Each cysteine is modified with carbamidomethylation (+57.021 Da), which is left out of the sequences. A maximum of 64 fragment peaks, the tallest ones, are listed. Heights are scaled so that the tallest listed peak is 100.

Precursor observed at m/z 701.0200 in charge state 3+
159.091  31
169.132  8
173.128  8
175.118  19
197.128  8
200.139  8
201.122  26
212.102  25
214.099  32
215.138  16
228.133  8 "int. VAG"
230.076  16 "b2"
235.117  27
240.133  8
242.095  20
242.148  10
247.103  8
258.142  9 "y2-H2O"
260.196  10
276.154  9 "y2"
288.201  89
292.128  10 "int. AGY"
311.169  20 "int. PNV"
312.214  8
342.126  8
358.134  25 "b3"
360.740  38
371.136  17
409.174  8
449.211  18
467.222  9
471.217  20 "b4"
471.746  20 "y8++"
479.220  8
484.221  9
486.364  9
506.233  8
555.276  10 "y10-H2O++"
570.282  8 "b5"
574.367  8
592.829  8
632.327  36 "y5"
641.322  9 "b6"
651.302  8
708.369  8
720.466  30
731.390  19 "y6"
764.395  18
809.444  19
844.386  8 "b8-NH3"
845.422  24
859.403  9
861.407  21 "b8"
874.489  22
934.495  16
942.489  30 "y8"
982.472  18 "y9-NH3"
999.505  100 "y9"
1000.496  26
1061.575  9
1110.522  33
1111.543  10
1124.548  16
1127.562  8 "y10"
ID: N(+0.98)NQLVAGYLQGPNVNLEEK
Conf.: 45%
Runners-up: NN(+0.98)QLVAGYLQGPNVNLEEK [45%]
The peaks do not settle the modification site.
Organism: Homo sapiens
Observed mass: 2100.038 Da

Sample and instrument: Derived from Homo sapiens. Proteins were proteolysed with trypsin. The method of fragmentation was HCD.